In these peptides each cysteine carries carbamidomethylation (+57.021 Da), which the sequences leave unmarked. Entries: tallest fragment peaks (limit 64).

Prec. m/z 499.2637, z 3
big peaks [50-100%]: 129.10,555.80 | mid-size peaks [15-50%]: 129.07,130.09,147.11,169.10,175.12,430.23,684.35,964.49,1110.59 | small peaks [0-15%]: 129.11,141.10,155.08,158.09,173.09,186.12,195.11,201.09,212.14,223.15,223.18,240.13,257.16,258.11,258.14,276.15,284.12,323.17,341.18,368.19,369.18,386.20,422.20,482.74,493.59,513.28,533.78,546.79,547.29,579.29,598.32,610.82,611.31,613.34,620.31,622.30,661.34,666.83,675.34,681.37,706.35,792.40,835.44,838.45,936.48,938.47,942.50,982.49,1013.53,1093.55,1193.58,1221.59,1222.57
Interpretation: KGAEPASTRPAPGEK
How sure: 99%
Mods: none
Error: -6.5 ppm
Protein's organism: Mus musculus
Observed mass: 1494.769 Da
Residues whose order the peaks leave open: S7-R9, P10-A11, P12-G13
Annotation:
ion	m/z
y1-H2O	129.10
y11++	555.80
y1	147.11
y1-NH3	130.09
y11	1110.59
y4	430.23
y14++	684.35
b2-NH3	169.10
internal GA	129.07
y12-H2O++	611.31
p-NH3+++	493.59
b3-NH3	240.13
y6	598.32
y9	942.50
y2-H2O	258.14
b4	386.20
internal PGE	284.12
y10	1013.53
b11++	533.78
b14++	675.34
b4-NH3	369.18
b13++	610.82
internal PASTR	513.28
internal PAPG	323.17
y11-NH3	1093.55
y11-NH3++	547.29
internal PG	155.08
b2	186.12
internal GAE	258.11
y2	276.15
y11-H2O++	546.79
immonium R	129.11
internal AE-CO	173.09
b4-H2O	368.19
b3	257.16
y12++	620.31
b14-NH3++	666.83
internal AE	201.09

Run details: Organism: Mus musculus. Experimental condition: material: male germ cells; fraction: fraction 1. Digestion was done with trypsin. Acquired on Q Exactive HF with HCD.